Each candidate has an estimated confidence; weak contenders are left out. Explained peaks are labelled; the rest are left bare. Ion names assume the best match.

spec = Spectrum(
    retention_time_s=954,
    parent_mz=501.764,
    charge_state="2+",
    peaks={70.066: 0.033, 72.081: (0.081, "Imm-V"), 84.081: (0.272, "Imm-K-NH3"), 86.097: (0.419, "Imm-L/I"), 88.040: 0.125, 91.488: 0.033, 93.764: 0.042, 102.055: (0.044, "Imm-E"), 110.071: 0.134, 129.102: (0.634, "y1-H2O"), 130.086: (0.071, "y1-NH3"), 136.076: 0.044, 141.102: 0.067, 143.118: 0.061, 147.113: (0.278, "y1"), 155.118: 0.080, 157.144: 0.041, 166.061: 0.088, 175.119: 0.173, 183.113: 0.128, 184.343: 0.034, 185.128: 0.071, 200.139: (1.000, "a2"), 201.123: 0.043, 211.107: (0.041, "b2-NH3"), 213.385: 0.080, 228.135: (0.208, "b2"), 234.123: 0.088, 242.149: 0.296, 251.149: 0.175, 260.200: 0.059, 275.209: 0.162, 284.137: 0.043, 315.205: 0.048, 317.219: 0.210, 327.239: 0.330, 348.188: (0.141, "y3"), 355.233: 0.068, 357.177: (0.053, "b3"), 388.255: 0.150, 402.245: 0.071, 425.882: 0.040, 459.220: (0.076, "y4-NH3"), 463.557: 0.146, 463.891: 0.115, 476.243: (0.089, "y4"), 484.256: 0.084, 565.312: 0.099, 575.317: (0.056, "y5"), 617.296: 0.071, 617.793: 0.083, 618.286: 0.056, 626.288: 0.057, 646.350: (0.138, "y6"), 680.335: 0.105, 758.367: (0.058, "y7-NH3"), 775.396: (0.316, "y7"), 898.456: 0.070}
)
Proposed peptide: NIEAVQSNK 0.99
Modified residues: none
Theoretical neutral mass: 1001.5142 Da
Cleavages seen: 6 of 8

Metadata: Species of origin: Maribacter sp. MAR_2009_72. Recorded for this sample: strain: MAR_2009_72 (DSM 29384); material: cells; medium: HaHa_100V with 0.3 g/L casamino acids; treatment: galactose; dose: 2 g/L; time: harvest at OD600 0.25. Proteolysis was carried out with trypsin. MS2 spectra: HCD, acquired on Q Exactive HF.